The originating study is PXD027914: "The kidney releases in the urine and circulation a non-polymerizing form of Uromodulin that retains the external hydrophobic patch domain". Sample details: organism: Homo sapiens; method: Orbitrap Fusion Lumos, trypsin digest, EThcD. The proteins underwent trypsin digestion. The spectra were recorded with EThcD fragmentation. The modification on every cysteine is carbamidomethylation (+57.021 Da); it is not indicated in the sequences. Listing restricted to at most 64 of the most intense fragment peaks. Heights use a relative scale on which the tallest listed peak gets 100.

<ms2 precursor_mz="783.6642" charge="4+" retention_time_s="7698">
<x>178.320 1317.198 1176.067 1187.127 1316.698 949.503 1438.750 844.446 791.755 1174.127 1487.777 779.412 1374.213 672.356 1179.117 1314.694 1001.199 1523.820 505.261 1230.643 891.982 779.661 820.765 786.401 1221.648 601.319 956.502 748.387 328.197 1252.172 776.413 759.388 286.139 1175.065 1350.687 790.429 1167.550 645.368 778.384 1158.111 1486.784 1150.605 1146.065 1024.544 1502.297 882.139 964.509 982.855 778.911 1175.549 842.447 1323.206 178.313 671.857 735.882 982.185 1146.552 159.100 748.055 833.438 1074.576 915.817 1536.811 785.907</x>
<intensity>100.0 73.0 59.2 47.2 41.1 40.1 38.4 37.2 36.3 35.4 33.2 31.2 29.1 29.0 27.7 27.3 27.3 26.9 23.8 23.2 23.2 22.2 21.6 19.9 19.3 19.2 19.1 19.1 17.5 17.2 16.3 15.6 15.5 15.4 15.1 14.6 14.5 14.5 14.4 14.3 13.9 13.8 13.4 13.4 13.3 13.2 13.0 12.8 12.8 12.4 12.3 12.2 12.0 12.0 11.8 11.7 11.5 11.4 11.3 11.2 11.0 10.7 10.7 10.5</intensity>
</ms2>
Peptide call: DGITTLASGLQFEVLTAGTGAKPTREDQVR
Chance of being right: 99%
Modified residues: none
Intensity explained: 61%
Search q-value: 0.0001
Precursor neutral mass: 3130.628 Da
Assigned peaks:
* 964.51 = y18^2
* 1187.13 = y22^2
* 791.76 = y22^3
* 1230.64 = y23^2
* 820.77 = y23^3
* 844.45 = y24^3
* 882.14 = y25^3
* 915.82 = y26^3
* 949.50 = y27^3
* 159.10 = z1
* 786.40 = z6
* 785.91 = z15^2
* 842.45 = z16^2
* 891.98 = z17^2
* 956.50 = z18^2
* 1150.61 = z21^2
* 1179.12 = z22^2
* 1314.69 = z25^2
* 286.14 = b3
* 601.32 = b6
* 672.36 = b7
* 759.39 = b8
* 505.26 = c5
* 776.41 = c8
* 833.44 = c9
* 1074.58 = c11
* 1221.65 = c12
* 1350.69 = c13
* 1174.13 = c24^2
* 1252.17 = c25^2
* 1316.70 = c26^2
* 1374.21 = c27^2
* 1487.78 = c29^2
* 779.41 = precursor-17^4
* 779.66 = precursor-17^4 M+1
* 1317.20 = c26^2 M+1